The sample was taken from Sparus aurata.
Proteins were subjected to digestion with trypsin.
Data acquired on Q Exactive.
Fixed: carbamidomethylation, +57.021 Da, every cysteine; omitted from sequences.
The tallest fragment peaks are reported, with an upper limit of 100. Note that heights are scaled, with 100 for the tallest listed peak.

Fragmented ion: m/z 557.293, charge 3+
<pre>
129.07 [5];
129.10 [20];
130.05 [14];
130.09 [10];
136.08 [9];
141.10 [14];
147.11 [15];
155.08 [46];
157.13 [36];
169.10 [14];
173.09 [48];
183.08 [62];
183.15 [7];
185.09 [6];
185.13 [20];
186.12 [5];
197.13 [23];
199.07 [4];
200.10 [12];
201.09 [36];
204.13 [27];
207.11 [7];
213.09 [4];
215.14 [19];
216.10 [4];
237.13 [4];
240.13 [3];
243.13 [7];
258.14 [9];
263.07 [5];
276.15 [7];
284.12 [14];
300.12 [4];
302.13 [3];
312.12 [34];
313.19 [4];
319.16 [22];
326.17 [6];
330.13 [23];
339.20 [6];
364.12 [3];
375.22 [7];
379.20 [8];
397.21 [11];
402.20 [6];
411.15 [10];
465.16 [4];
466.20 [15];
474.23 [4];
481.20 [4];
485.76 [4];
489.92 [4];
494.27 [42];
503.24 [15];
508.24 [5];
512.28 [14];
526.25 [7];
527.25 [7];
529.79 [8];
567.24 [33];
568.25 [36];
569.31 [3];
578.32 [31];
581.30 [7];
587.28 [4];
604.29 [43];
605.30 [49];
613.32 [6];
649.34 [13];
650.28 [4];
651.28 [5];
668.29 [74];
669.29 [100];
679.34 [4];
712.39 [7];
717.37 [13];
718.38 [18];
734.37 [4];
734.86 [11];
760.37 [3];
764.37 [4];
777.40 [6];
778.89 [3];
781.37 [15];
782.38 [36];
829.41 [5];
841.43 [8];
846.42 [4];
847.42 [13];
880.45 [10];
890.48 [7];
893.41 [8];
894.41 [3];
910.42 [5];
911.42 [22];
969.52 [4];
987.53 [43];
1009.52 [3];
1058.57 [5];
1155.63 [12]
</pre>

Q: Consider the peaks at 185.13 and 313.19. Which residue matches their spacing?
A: Measured gap 128.06 versus residue mass 128.06: a match to glutamine (Q).

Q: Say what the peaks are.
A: {"987.53": "y8", "494.27": "y8(2+)", "157.13": "a2", "578.32": "y10(2+)", "185.13": "b2", "129.10": "y1-18", "147.11": "y1", "284.12": "int(DPA)", "512.28": "y4", "649.34": "y5", "1155.63": "y10", "734.86": "y13-17(2+)", "130.09": "y1-17", "258.14": "y2-18", "529.79": "y9(2+)", "890.48": "y7", "712.39": "int(PLQHHV)", "276.15": "y2", "375.22": "y3", "339.20": "int(PLQ)", "613.32": "int(PLQHH)", "777.40": "y6", "1058.57": "y9", "969.52": "y8-18", "734.37": "y13-18(2+)", "313.19": "b3", "300.12": "int(SDP)", "485.76": "y8-17(2+)", "679.34": "y12(2+)", "569.31": "y10-18(2+)", "778.89": "y14(2+)", "760.37": "y6-17"}

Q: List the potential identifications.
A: LAQSDPAPLQHHVEK, probability 99%
Apparently also in the isolation window: EAEITTM[+15.9949]DGK, 2+, precursor 555.75. Ions: b2 201.09, y2 204.13, y3 319.16, b3 330.13, y4 466.20, y5 567.24, y6 668.29, y7 781.37, y8 910.42